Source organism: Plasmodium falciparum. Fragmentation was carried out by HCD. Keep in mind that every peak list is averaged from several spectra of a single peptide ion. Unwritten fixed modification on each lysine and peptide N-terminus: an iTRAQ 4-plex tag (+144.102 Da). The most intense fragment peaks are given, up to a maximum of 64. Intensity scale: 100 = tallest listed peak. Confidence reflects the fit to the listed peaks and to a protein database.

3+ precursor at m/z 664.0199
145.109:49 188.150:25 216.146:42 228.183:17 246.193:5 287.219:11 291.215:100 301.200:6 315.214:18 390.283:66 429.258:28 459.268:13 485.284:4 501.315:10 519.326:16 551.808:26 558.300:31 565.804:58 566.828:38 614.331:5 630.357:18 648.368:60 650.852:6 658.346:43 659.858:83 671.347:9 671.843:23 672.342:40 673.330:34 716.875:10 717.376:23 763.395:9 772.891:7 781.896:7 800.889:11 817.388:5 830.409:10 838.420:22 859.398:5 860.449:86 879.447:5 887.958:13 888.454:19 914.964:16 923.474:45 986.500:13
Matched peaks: 291.22: y1+ +K | 390.28: y2+ +V | 519.33: y3+ +E | 648.37: y4+ +E | 763.40: y5+ +D | 860.45: y6+ +P | 566.83: y7++ +K | 659.86: y9++ +GE | 716.88: y10++ +N | 838.42: y12++ +NE | 887.96: y13++ +V | 216.15: b1+ +A | 315.21: b2+ +V | 429.26: b3+ +N | 558.30: b4+ +E | 672.34: b5+ +N | 565.80: b8++ +GEK | 614.33: b9++ +P | 671.84: b10++ +D | 800.89: b12++ +EE | 501.32: y3-H2O+ | 630.36: y4-H2O+ | 650.85: y9-H2O++ | 772.89: y11-NH3++ | 879.45: y13-NH3++ | 188.15: a1+ | 287.22: a2+ | 658.35: precursor-NH3+++ | 459.27: GEK internal | 485.28: KPD internal | 145.11: cleaved tag | 888.45: y13++ isotope
Shortlist:
1. AVNENGEKPDEEVK - 0.99
Modified residues: only the fixed ones; Formula: C76[13C]9H140N21[15N]3O30; Explained intensity: 81%; From protein: DNA/RNA-binding protein ALBA4 (ALBA4, A0A5K1K8Y8); Species: Plasmodium falciparum; Order taken from the database: G6-E7